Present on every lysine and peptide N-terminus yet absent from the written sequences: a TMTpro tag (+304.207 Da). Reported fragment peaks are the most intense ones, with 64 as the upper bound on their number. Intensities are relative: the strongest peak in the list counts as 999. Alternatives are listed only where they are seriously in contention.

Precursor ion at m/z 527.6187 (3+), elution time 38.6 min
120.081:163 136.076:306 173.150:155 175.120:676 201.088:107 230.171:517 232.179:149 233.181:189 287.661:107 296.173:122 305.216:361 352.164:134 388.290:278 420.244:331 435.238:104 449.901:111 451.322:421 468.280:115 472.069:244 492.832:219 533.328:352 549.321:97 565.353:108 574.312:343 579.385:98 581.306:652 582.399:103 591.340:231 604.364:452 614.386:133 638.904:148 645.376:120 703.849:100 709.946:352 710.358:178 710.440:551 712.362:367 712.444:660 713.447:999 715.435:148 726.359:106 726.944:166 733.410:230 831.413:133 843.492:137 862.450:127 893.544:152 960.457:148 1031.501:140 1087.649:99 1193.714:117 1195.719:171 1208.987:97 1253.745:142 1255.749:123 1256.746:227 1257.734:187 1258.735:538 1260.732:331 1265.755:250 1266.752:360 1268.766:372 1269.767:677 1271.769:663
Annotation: 175.12 [y1]; 591.34 [y4]; 296.17 [y4(2+)]; 581.31 [y9(2+)]; 420.24 [b1]; 533.33 [b2]; 604.36 [b3]; 733.41 [b4]; 862.45 [b5]; 574.31 [y4-NH3]; 287.66 [y4-NH3(2+)]; 831.41 [y6-NH3]; 960.46 [y7-NH3]; 1031.50 [y8-NH3]; 136.08 [immonium Y]; 305.22 [intact tag]
Assignment: DLAEEQPYRR (confidence 99%)
Modified residues: only the fixed ones | Formula: C62[13C]7H110N18[15N]2O22 | Calculated monoisotopic mass: 1579.8279 Da | Intensity explained: 28% | Protein match: Corticotropin-releasing factor-binding protein (Crhbp, Q60571) | Position in protein: 47-56 | Taxon: Mus musculus

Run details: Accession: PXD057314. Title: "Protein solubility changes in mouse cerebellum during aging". In terms of species, the sample is from Mus musculus. Tissue fractions separated on short gels, in-gel trypsin digestion, TMT 18-plex labelling, pooling, basic pH RP offline fractionation, then nano C18 RP LC-MS/MS (90 min) on Orbitrap Exploris 480 in data-dependent HCD mode. The sample: run type: fraction series; material: cerebellum; fraction: 30. Digestion was done with trypsin. Note that the data were acquired on Orbitrap Exploris 480 with HCD fragmentation.